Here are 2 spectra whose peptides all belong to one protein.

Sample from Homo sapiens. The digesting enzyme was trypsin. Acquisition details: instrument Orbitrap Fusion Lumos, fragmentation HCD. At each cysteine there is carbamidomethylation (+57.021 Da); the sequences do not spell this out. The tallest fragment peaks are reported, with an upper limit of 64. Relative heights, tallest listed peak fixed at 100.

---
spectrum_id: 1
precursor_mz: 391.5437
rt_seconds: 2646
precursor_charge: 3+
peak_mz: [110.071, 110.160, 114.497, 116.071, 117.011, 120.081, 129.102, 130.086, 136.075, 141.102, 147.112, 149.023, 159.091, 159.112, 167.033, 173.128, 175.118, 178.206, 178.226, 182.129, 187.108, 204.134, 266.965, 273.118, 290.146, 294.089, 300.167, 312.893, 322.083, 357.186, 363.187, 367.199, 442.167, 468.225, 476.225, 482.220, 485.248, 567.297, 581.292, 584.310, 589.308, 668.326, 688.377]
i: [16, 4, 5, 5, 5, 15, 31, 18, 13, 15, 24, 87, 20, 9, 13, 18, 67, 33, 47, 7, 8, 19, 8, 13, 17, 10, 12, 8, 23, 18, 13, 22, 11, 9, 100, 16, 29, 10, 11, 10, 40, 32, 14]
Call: NK(gg)QVLWDR [99%]
Peak labels: 476.225 [y(3)] | 175.118 [y(1)] | 589.308 [y(4)] | 485.248 [b(3)] | 159.091 [immonium W] | 357.186 [b(2)] | 290.146 [y(2)] | 688.377 [y(5)] | 273.118 [y(2)-NH3] | 584.310 [b(4)] | 468.225 [b(3)-NH3]

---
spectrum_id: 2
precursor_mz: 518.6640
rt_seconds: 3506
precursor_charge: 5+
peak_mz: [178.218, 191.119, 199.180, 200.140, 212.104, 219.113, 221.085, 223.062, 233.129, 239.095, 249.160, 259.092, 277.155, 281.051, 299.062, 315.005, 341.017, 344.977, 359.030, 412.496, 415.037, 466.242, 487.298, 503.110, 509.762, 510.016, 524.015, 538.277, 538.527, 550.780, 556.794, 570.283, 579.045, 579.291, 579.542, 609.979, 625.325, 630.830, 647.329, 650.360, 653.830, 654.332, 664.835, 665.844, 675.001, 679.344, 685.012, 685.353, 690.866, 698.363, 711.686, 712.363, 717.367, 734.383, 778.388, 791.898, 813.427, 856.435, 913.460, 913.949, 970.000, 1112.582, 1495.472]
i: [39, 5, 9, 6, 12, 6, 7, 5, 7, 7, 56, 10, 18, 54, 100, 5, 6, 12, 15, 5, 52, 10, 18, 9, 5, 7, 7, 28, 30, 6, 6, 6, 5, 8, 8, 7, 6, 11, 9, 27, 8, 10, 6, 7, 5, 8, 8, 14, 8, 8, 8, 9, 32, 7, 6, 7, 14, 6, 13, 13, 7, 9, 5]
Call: YLYPNIDKDHAFGK(gg)YYSRPK [99%]
Peak labels: 249.160 [a(2)] | 717.367 [y(17) 3+] | 650.360 [y(5)] | 487.298 [y(4)] | 277.155 [b(2)] | 813.427 [y(6)] | 913.460 [y(14) 2+] | 647.329 [b(15) 3+] | 1112.582 [y(8)] | 685.012 [y(16) 3+] | 665.844 [y(10) 2+] | 970.000 [y(15) 2+] | 734.383 [y(11) 2+] | 791.898 [y(12) 2+] | 556.794 [y(8) 2+]

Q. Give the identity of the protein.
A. Signal transducer and activator of transcription 1-alpha/beta (STAT1, P42224).

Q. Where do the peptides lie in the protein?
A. NKQVLWDR (297-304), YLYPNIDKDHAFGKYYSRPK (666-685).

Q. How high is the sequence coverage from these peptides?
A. Covered residues: 28/750 (4%).